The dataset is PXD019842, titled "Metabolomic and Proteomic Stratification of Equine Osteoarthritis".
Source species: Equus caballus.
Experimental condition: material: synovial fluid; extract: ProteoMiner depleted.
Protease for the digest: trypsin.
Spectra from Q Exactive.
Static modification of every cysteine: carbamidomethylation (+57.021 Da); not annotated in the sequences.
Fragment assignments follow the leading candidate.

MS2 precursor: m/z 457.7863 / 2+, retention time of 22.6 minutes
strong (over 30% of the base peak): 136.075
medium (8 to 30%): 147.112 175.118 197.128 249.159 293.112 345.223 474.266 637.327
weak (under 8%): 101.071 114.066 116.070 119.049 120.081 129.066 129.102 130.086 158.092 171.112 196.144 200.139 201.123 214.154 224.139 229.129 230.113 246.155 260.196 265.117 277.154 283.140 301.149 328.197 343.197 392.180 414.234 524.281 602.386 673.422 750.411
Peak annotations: 101.071 a1+, 129.102 y1-H2O+, 130.086 y1-NH3+, 147.112 y1+, 214.154 a2+, 224.139 b2-H2O+, 260.196 y2+, 414.234 b4+, 524.281 b5-H2O+, 602.386 y5+, 673.422 y6+
What it could be:
  QLATQIIK - good
Chemical formula: C41H75N11O12
Theoretical neutral mass: 913.5597 Da
Mass error: -1.8 ppm
Intensity explained: 15%
Cleavages seen: 5 of 7
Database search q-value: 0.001
Measured neutral mass: 913.558 Da
Residues the ladder does not order: Q1-L2, Q5-I6